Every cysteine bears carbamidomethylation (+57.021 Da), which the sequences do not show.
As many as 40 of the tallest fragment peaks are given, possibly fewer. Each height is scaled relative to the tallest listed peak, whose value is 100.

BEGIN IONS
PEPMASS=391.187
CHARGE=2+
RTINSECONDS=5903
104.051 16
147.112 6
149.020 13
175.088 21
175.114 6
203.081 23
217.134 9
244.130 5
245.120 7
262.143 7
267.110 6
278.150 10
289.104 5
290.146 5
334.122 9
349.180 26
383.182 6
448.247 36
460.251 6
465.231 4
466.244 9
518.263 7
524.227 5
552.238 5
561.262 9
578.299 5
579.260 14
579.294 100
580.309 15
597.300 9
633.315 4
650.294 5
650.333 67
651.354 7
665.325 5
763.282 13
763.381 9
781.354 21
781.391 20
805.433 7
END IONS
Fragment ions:
| m/z | ion |
|---|---|
| 175.114 | y1 +R |
| 349.180 | y3 +SS |
| 448.247 | y4 +V |
| 579.294 | y5 +M |
| 290.146 | y5(2+) |
| 203.081 | b2 +MA |
| 334.122 | b3 +M |
| 245.120 | y2-NH3 |
| 175.088 | a2 |
| 104.051 | imm M |
Possible identities:
#1 MAMVSSR, 98%
Modifications: none
Elemental formula: C30H56N10O10S2
Bonds covered: 4 of 6
Neutral mass: 780.359 Da
Residues whose order the peaks leave open: M1-A2

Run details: Protein digestion was performed with trypsin.